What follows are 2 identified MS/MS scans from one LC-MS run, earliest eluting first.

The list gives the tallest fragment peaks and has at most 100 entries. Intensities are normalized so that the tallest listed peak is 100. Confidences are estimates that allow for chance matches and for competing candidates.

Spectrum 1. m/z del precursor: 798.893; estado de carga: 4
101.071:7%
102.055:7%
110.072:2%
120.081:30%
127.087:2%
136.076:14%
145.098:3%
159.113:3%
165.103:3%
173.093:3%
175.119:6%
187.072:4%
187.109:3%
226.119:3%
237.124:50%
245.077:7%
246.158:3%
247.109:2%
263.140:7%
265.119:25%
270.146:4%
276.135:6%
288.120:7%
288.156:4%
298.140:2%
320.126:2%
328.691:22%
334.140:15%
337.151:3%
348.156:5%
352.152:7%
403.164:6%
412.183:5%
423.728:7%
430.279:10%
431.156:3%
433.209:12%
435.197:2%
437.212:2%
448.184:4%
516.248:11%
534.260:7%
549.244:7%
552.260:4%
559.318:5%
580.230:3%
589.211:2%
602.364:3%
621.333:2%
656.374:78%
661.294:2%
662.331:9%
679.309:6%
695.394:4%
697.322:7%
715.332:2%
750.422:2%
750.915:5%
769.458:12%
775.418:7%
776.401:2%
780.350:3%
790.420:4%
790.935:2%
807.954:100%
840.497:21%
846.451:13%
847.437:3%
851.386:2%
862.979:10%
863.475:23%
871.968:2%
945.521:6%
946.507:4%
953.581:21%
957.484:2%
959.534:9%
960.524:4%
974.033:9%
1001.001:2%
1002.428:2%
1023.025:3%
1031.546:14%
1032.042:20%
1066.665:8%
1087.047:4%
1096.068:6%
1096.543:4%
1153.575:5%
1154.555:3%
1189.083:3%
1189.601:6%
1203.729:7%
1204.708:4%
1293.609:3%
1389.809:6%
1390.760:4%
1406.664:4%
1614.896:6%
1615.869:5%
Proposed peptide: TYSVTYTADEN[Deamidated]GFQPQGEHLLAIPEAIAR - 90%
Stretches of unproven order: T1-Y2, V4-T5, P15-Q16, G17-E18, A26-I27
Assignments: {"175.119": "y1", "246.158": "y2", "430.279": "y4", "559.318": "y5", "656.374": "y6", "328.691": "y6++", "769.458": "y7", "840.497": "y8", "953.581": "y9", "1066.665": "y10", "1203.729": "y11", "602.364": "y11++", "1389.809": "y13", "695.394": "y13++", "1614.896": "y15", "807.954": "y15++", "871.968": "y16++", "945.521": "y17++", "974.033": "y18++", "1031.546": "y19++", "1096.068": "y20++", "1153.575": "y21++", "1189.083": "y22++", "265.119": "b2", "352.152": "b3", "552.260": "b5", "715.332": "b6", "1002.428": "b9", "750.422": "y14-H2O++", "750.915": "y14-NH3++", "862.979": "y16-H2O++", "863.475": "y16-NH3++", "1023.025": "y19-NH3++", "1087.047": "y20-H2O++", "247.109": "b2-H2O", "334.140": "b3-H2O", "433.209": "b4-H2O", "534.260": "b5-H2O", "697.322": "b6-H2O", "237.124": "a2", "145.098": "int. TA-CO", "159.113": "int. SV-CO", "173.093": "int. TA", "187.072": "int. AD", "187.109": "int. SV", "226.119": "int. QP", "245.077": "int. DE", "270.146": "int. SVT-H2O", "276.135": "int. FQ", "288.120": "int. TAD", "288.156": "int. SVT", "298.140": "int. PEA", "320.126": "int. N[Deamidated]GF", "412.183": "int. PQGE", "448.184": "int. N[Deamidated]GFQ", "549.244": "int. PQGEH", "662.331": "int. PQGEHL", "101.071": "Q immonium", "102.055": "E immonium", "110.072": "H immonium", "120.081": "F immonium", "136.076": "Y immonium", "1032.042": "y19++ isotope"}

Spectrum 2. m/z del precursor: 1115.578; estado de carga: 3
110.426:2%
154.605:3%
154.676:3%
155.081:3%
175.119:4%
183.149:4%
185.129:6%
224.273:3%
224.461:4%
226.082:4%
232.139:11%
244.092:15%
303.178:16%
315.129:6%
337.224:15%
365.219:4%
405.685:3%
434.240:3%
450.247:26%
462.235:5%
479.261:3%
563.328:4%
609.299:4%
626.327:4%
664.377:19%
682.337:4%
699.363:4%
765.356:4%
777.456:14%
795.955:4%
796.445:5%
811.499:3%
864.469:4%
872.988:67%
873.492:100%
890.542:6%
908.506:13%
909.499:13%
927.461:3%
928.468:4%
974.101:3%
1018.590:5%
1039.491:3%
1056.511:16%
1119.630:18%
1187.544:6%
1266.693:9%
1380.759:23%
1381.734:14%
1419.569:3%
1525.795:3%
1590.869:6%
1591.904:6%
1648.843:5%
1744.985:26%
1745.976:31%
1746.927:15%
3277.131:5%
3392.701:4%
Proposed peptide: LAVDK[Carbamyl]ELDEMVNEAPGPINFTQLLTLFAGR - 90%
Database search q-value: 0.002; Stretches of unproven order: L1-A2, V3-E6, L7-D8, V11-E13, P15-G16, P17-I18, N19-F20
Assignments: {"175.119": "y1", "232.139": "y2", "303.178": "y3", "450.247": "y4", "563.328": "y5", "664.377": "y6", "777.456": "y7", "890.542": "y8", "1018.590": "y9", "1119.630": "y10", "1380.759": "y12", "1590.869": "y14", "795.955": "y14++", "1744.985": "y16", "872.988": "y16++", "908.506": "y17++", "185.129": "b2", "699.363": "b6", "927.461": "b8", "1056.511": "b9", "1187.544": "b10", "765.356": "b13++", "864.469": "y16-NH3++", "682.337": "b6-NH3", "1039.491": "b9-NH3", "155.081": "int. PG", "226.082": "int. NE-H2O", "244.092": "int. NE", "315.129": "int. NEA", "365.219": "int. PGPI", "479.261": "int. PGPIN", "626.327": "int. PGPINF", "873.492": "y16++ isotope", "928.468": "b8 isotope", "1745.976": "y16 isotope"}

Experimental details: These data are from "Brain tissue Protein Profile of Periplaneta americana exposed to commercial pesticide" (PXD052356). Source organism: Periplaneta americana. Sample details: material: brain tissue; treatment: commercial pesticide (Laxman Rekha). The peptides result from digestion with trypsin. MS2 spectra: HCD, acquired on Q Exactive.